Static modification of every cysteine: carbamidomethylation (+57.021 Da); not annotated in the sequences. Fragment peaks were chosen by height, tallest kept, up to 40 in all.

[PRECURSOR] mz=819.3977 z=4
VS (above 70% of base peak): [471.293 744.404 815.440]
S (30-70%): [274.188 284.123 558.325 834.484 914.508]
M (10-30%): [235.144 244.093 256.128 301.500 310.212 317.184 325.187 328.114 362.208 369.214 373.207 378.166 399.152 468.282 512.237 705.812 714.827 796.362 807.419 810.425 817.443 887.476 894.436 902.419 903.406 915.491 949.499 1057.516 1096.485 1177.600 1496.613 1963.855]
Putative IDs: {"GTPIVVDCGR[Deamidated]GEDETYVDPDALVAWSPNLK": "20%", "GTPIVVDCGRGEDETYVDPDALVAWSPNLK isolated at M+1": "15%", "none of these": "65%"}
The 1 Da shift has two readings: isotope or deamidation.
Observed mass: 3273.562 Da
Ions assigned for the leading candidate:
815.440 y7
471.293 y4
744.404 y6
558.325 y5
284.123 internal-PDA
914.508 y8
310.212 internal-PIV
903.406 y24+++
328.114 internal-DPD
325.187 internal-PNL
378.166 internal-YVD
369.214 b4
399.152 internal-DPDA
256.128 b3
468.282 b5

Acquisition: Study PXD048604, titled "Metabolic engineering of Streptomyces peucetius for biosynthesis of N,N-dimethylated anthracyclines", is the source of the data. Organism(s): Streptomyces peucetius subsp. caesius. Cleavage enzyme: trypsin. Peptides were fragmented with HCD and the spectra were recorded on Q Exactive HF.